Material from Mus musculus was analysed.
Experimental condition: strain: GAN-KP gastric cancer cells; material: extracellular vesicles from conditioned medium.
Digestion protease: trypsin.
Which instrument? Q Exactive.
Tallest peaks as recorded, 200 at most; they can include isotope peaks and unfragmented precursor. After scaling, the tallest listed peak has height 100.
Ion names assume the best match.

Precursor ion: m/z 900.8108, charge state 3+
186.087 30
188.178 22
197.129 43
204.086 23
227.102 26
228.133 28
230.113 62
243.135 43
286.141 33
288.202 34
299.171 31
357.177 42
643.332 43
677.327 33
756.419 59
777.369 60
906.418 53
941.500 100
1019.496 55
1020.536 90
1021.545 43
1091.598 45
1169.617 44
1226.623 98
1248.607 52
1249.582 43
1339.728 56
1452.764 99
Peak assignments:
  777.369 y7
  906.418 y8 +E
  1019.496 y9 +L
  1248.607 y11 +TQ
  643.332 b5
  756.419 b6 +I
  941.500 b8 +GQ
  1169.617 b10 +ID
  1226.623 b11 +G
  1339.728 b12 +L
  1020.536 y19-H2O++
  186.087 int(GQ)
  228.133 int(VQ)
  230.113 int(TQ)
  243.135 int(LE)
  286.141 int(IDG)
  299.171 int(IGQ)
  357.177 int(QID)
Sequence: RVQQMIGQIDGLITQLETTQQDGK
Match probability: 90%
Alternatives: none
Formula: C113H194N34O40S | Error: +7.2 ppm | Cleavages seen: 10 of 23 | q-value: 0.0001